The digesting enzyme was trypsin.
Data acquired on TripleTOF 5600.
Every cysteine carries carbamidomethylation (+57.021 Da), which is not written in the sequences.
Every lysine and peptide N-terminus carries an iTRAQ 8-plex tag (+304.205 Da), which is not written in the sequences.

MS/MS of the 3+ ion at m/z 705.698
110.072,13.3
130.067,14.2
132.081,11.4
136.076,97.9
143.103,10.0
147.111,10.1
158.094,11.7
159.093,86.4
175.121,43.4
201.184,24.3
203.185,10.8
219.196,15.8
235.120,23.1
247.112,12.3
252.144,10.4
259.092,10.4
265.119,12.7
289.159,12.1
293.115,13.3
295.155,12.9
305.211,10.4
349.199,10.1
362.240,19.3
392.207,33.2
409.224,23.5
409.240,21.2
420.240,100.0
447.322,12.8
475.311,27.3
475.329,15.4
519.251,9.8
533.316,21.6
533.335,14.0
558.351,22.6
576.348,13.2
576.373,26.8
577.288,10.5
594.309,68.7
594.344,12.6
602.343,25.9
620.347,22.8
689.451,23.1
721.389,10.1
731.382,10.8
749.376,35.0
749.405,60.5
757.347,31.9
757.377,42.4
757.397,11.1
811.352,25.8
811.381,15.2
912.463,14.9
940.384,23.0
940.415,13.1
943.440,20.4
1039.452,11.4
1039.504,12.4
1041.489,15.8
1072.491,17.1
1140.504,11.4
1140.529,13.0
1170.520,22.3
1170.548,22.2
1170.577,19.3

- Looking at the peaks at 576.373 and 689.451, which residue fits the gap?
  Delta = 113.078; match: leucine or isoleucine (L/I) (residue mass 113.084).

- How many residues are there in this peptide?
  Its length is 16 residues.

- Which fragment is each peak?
  136.08 is imm. Y; 175.12 is y1; 475.31 is b2; 576.37 is b3; 811.35 is y6; 689.45 is b4; 558.35 is b3-H2O; 362.24 is b1; 940.42 is y7; 1140.53 is y9; 447.32 is a2; 289.16 is y2; 158.09 is y1-NH3; 1039.45 is y8; 305.21 is intact tag; 519.25 is y4

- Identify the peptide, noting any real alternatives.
  GITINTATVEYETENR
Certainty: 99%
Next best: none found
Probably mixed in: DISEYEEWYGQPHR (3+), giving 594.31 is y5; 757.38 is y6; 912.46 is b5; 1072.49 is y8; 1170.55 is b7